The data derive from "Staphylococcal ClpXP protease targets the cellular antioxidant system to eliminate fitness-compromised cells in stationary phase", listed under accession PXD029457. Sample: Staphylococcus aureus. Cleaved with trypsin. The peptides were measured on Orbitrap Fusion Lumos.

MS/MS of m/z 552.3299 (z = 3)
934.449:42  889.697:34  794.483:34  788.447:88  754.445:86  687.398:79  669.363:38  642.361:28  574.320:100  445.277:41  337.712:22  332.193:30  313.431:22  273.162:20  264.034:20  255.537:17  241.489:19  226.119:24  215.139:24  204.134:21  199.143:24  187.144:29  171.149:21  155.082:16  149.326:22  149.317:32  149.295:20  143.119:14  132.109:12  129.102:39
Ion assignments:
204.134: y_2 +GK
332.193: y_3 +Q
445.277: y_4 +I
574.320: y_5 +E
687.398: y_6 +L
788.447: y_7 +T
754.445: b_7
129.102: y_1-H2O
187.144: IT-CO internal
215.139: IT internal
226.119: PQ internal
Putative peptide: IKPQSTVITLEIQGK
Confidence: firm, 99%
Modifications: none
Explained intensity: 55%
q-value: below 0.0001